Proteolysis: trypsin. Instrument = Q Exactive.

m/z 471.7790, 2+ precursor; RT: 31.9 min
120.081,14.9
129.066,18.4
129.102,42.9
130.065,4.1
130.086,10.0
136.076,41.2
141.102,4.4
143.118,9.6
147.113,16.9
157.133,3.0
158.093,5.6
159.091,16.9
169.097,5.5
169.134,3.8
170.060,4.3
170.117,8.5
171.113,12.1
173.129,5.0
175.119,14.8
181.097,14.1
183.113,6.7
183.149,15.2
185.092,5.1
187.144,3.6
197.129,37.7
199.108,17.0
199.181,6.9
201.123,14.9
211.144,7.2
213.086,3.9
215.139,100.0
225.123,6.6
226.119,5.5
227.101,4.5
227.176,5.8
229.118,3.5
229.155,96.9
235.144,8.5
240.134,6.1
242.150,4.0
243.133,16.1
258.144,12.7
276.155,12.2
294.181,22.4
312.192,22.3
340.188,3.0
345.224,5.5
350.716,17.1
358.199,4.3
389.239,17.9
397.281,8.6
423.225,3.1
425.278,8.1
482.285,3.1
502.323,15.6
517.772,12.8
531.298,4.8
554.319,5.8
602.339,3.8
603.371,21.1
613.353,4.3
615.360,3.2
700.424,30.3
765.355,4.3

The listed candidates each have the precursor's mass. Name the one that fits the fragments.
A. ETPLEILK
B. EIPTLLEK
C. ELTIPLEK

Answer: B
The b and y ions that match come to 2 for A, 10 for B and 7 for C.

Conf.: firm, 99%
Fragment matches:
| m/z | ion |
|---|---|
| 215.139 | a2 |
| 129.102 | y1-H2O |
| 700.424 | y6 |
| 312.192 | a3 |
| 603.371 | y5 |
| 389.239 | y3 |
| 350.716 | y6²⁺ |
| 147.113 | y1 |
| 243.133 | b2 |
| 502.323 | y4 |
| 258.144 | y2-H2O |
| 276.155 | y2 |
| 130.086 | y1-NH3 |
| 425.278 | int. IPTL |
| 225.123 | b2-H2O |
| 554.319 | b5 |
| 423.225 | b4-H2O |
| 340.188 | b3 |